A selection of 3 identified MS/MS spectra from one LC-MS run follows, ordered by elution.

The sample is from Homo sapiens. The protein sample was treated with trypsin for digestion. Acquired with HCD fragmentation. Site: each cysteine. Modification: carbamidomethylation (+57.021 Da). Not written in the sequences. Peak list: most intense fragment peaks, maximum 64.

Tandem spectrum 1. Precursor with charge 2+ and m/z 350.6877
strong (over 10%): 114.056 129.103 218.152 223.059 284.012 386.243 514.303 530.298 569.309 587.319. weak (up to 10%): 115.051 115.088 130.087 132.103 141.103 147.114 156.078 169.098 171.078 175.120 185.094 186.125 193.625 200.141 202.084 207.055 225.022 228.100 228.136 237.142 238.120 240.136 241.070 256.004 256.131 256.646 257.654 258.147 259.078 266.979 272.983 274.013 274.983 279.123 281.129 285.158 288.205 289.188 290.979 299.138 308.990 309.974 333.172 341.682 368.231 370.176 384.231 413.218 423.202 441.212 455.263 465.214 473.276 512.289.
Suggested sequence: (+42.01)-AGGSPAAK 0.99
Theoretical neutral mass: 699.3552 Da
Protein match: Doublecortin domain-containing protein 2B (DCDC2B, A2VCK2)
Location: 2-9
Order taken from the database: none
Identified fragments: b1 at 114.056 | internal GG at 115.051 | y1-H2O at 129.103 | y1-NH3 at 130.087 | internal PA-CO at 141.103 | y1 at 147.114 | internal PA at 169.098 | b2 at 171.078 | internal SP at 185.094 | y4(2+) at 193.625 | y2-H2O at 200.141 | internal GGS at 202.084 | y2 at 218.152 | b3 at 228.100 | y5-H2O(2+) at 228.136 | y5(2+) at 237.142 | internal SPA-H2O at 238.120 | internal PAA at 240.136 | internal SPA at 256.131 | y6-H2O(2+) at 256.646 | y7-H2O(2+) at 285.158 | y3 at 289.188 | internal GGSP at 299.138 | parent-H2O(2+) at 341.682 | y4-H2O at 368.231 | y4 at 386.243 | y5-H2O at 455.263 | b6-H2O at 465.214 | y5 at 473.276 | y6-H2O at 512.289 | y6 at 530.298 | y7-H2O at 569.309 | y7 at 587.319

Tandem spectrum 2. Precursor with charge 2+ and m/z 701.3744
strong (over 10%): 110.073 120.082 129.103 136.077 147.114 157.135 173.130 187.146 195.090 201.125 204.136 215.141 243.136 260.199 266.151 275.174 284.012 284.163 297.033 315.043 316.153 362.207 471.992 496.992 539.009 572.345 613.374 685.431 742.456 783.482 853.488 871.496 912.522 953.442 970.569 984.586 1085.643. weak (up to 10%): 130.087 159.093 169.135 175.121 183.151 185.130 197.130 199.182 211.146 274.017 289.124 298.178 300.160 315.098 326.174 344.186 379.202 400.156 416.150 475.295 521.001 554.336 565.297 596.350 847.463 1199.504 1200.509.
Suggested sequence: (+43.01)-LCTLEGLPLSAGK 0.90
Theoretical neutral mass: 1400.7334 Da
Protein match: Doublecortin domain-containing protein 2B (DCDC2B, A2VCK2)
Location: 177-189
Order taken from the database: L1-T3
Identified fragments: a1 at 129.103 | y1-NH3 at 130.087 | y1 at 147.114 | y2 at 204.136 | y3 at 275.174 | internal PLS at 298.178 | internal LEG at 300.160 | internal TLE-H2O at 326.174 | internal TLE at 344.186 | y4 at 362.207 | y5 at 475.295 | y6-H2O at 554.336 | y6 at 572.345 | y7 at 685.431 | y8 at 742.456 | y9-H2O at 853.488 | y9 at 871.496 | y10 at 984.586

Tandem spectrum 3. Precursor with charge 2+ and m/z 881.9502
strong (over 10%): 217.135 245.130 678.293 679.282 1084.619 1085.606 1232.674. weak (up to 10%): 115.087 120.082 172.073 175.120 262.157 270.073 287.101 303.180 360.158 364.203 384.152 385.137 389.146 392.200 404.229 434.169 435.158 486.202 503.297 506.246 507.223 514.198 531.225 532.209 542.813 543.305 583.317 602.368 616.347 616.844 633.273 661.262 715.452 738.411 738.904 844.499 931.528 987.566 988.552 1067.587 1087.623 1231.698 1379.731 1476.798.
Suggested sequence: NGDPFFPGSQ(+0.98)LVVTQR 0.99
Theoretical neutral mass: 1761.8686 Da
Protein match: Doublecortin domain-containing protein 2B (DCDC2B, A2VCK2)
Location: 16-31
Order taken from the database: N1-G2
Identified fragments: imm. F at 120.082 | b2 at 172.073 | y1 at 175.120 | internal PF-CO at 217.135 | internal PF at 245.130 | b3-NH3 at 270.073 | b3 at 287.101 | y2 at 303.180 | internal DPF at 360.158 | b4 at 384.152 | internal PFF at 392.200 | y3 at 404.229 | y4 at 503.297 | b5-NH3 at 514.198 | b5 at 531.225 | y10(2+) at 543.305 | internal PGSQ(+0.98)LV at 583.317 | y5 at 602.368 | y11(2+) at 616.844 | b6-NH3 at 661.262 | b6 at 678.293 | y6 at 715.452 | y13(2+) at 738.904 | y7 at 844.499 | y8 at 931.528 | y9 at 988.552 | y10-H2O at 1067.587 | y10 at 1085.606 | y11 at 1232.674 | y12 at 1379.731 | y13 at 1476.798